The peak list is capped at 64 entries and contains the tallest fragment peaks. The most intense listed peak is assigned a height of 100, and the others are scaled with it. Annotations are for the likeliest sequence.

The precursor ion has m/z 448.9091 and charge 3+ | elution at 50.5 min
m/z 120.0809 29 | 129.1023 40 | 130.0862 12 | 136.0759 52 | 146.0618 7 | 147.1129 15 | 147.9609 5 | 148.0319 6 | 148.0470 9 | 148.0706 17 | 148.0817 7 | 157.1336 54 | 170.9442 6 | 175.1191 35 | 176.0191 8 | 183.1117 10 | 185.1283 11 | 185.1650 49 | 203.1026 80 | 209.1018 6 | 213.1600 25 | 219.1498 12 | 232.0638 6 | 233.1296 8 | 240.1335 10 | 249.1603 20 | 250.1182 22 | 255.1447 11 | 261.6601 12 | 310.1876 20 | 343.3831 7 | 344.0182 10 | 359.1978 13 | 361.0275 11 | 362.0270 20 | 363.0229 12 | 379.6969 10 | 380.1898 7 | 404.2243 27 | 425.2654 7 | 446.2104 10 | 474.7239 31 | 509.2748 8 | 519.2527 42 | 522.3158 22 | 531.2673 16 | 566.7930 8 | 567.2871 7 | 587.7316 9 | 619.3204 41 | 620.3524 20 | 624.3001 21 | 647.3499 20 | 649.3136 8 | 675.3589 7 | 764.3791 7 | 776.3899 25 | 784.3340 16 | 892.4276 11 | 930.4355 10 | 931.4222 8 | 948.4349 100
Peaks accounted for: y1 175.1191 | y3 404.2243 | y4 519.2527 | y5 647.3499 | y6 776.3899 | y7²⁺ 446.2104 | y8 948.4349 | y8²⁺ 474.7239 | y9²⁺ 531.2673 | y10²⁺ 566.7930 | b2 213.1600 | y6-H2O²⁺ 379.6969 | y6-NH3²⁺ 380.1898 | y8-H2O 930.4355 | y8-NH3 931.4222 | a2 185.1650
First choice: VLAIGDEKDQTR (firm)
Formula: C56H97N17O21 | Calculated monoisotopic mass: 1343.7045 Da | Taxon: Homo sapiens | Precursor neutral mass: 1343.705 Da | Order not fixed by the main ion series: V1-L2, Q10-T11

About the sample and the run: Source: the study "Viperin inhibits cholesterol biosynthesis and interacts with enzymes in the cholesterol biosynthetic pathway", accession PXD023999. The sample under study is from Homo sapiens. The study asks how the antiviral protein viperin affects cholesterol biosynthesis and which proteins it binds. FLAG-tagged viperin or empty vector was expressed in HEK293T cells, and anti-FLAG immunoprecipitates were analysed by label-free proteomics in triplicate to define the viperin interactome. Digested with trypsin. Peptides were fragmented with HCD and the spectra were recorded on Orbitrap Fusion.